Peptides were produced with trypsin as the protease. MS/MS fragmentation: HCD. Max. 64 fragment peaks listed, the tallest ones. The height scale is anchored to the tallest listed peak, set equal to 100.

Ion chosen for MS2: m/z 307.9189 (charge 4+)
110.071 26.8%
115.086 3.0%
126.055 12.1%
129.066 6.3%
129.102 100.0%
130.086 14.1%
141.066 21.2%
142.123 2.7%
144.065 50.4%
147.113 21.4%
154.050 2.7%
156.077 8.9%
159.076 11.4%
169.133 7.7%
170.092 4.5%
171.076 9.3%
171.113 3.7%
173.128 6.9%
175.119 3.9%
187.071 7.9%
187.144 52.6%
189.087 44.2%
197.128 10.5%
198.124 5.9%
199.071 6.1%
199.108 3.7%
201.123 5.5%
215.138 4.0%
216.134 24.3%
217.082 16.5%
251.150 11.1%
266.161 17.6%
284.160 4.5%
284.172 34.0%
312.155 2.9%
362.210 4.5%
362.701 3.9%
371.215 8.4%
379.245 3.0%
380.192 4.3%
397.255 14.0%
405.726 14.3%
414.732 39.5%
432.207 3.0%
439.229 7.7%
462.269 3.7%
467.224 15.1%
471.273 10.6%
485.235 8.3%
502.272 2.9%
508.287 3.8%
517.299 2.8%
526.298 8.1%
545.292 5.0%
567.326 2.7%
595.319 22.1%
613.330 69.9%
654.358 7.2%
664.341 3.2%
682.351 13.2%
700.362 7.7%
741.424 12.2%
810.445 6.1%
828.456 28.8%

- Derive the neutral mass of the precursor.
  Using (m/z − 1.00728) × 4, the mass is 1227.646 Da.

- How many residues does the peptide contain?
  Peptide length = 11 residues.

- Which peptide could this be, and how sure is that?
  ADTISKSELHK
Est. probability: 99%
Other possibilities: none close

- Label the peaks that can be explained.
  110.071 -> imm(H) | 129.102 -> y1-H2O | 130.086 -> y1-NH3 | 147.113 -> y1 | 159.076 -> a2 | 173.128 -> internal IS-CO | 187.071 -> b2 | 187.144 -> internal TI-CO | 189.087 -> internal DT-CO | 197.128 -> internal TI-H2O | 198.124 -> internal SK-H2O | 199.071 -> internal DT-H2O | 201.123 -> internal IS | 215.138 -> internal TI | 216.134 -> internal SK | 217.082 -> internal DT | 251.150 -> internal LH | 266.161 -> y2-H2O | 284.172 -> y2 | 362.210 -> y6-H2O++ | 362.701 -> y6-NH3++ | 371.215 -> y6++ | 379.245 -> y3-H2O | 380.192 -> internal ELH | 397.255 -> y3 | 405.726 -> y7-H2O++ | 414.732 -> y7++ | 432.207 -> internal SKSE | 462.269 -> y8-H2O++ | 467.224 -> internal SELH | 471.273 -> y8++ | 508.287 -> y4-H2O | 526.298 -> y4 | 595.319 -> y5-H2O | 613.330 -> y5 | 741.424 -> y6 | 810.445 -> y7-H2O | 828.456 -> y7

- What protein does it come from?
  Septin-8 (SEPTIN8, Q92599), residues 188 to 198.

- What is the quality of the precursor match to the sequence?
  theoretical_mz=307.9188; error=+0.5 ppm.